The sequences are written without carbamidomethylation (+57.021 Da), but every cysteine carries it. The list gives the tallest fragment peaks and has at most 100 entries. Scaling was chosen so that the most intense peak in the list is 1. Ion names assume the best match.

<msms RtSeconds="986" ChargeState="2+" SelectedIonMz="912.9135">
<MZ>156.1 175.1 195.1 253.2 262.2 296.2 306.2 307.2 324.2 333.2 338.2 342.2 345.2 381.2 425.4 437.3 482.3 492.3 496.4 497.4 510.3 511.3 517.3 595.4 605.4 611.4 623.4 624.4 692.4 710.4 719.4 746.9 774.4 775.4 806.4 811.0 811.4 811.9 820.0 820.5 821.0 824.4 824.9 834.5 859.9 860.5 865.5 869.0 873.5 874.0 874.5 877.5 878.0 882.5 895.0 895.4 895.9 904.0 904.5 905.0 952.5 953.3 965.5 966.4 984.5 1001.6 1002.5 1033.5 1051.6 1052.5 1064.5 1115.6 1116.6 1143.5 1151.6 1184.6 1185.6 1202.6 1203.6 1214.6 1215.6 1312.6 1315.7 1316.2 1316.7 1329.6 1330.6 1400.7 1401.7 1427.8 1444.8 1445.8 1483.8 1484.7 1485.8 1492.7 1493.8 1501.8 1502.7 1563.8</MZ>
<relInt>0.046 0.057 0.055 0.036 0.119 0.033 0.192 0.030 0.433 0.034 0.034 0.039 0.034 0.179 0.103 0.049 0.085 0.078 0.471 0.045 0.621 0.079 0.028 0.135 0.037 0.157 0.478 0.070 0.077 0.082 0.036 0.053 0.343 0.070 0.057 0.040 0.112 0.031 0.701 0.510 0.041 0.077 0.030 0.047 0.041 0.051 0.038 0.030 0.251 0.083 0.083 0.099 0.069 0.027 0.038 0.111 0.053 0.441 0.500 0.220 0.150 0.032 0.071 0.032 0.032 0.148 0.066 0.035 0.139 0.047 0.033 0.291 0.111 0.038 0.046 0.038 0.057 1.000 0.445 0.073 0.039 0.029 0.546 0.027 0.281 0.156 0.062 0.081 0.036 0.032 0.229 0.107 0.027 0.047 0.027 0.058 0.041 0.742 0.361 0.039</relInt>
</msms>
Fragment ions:
m/z 1202.6: y10
m/z 1501.8: y13
m/z 820.0: y14++
m/z 510.3: b5
m/z 1315.7: y11
m/z 623.4: b6
m/z 496.4: y4
m/z 1203.6: y10 iso1
m/z 904.0: p-H2O++
m/z 324.2: b3
m/z 1502.7: y13 iso1
m/z 774.4: y6
m/z 1115.6: y9
m/z 873.5: y7
m/z 1444.8: y12
m/z 306.2: b3-H2O
m/z 381.2: b4
m/z 611.4: y5
m/z 1329.6: b12
m/z 952.5: b9
m/z 1001.6: y8
m/z 1051.6: b10
m/z 595.4: a6
m/z 262.2: y2
m/z 1116.6: y9 iso1
m/z 1445.8: y12 iso1
m/z 425.4: y3
m/z 877.5: y15++
m/z 482.3: a5
m/z 710.4: b7
m/z 1400.7: b13
m/z 511.3: b5 iso1
m/z 492.3: b5-H2O
m/z 824.4: b8
m/z 692.4: b7-H2O
m/z 1214.6: b11
m/z 624.4: b6 iso1
m/z 775.4: y6 iso1
m/z 1002.5: y8 iso1
m/z 1330.6: b12 iso1
m/z 175.1: y1
m/z 806.4: b8-H2O
m/z 1185.6: y10-NH3
m/z 1484.7: y13-NH3
m/z 1052.5: b10 iso1
m/z 497.4: y4 iso1
m/z 1563.8: b14
m/z 1215.6: b11 iso1
m/z 1184.6: y10-H2O
m/z 605.4: b6-H2O
m/z 1401.7: b13 iso1
m/z 1033.5: b10-H2O
m/z 296.2: a3
m/z 953.3: b9 iso1
m/z 1427.8: y12-NH3
m/z 984.5: y8-NH3
m/z 1312.6: b12-NH3
m/z 1483.8: y13-H2O
m/z 1485.8: y13-NH3 iso1
Candidates: {"ADHGEISNQVYDAYSR": "very strong, 99%"}
Formula: C77H113N23O29
Precursor error: +2.7 ppm
Backbone bonds with an ion: 15 of 15
Protein match: A-type ATP synthase subunit B (atpB, A9A2Q9)
Protein positions: 367-382
Taxon: Nitrosopumilus maritimus
Observed mass: 1823.812 Da
Order taken from the database: none

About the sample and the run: The sample was taken from Nitrosopumilus maritimus SCM1. Sample conditions: strain: SCM1; material: whole cells; medium: trace metal clean medium with 1 mM ammonia. Peptides were produced with trypsin as the protease. Instrument used: Orbitrap Fusion. Fragment masses are of low resolution, good to about 0.5 m/z.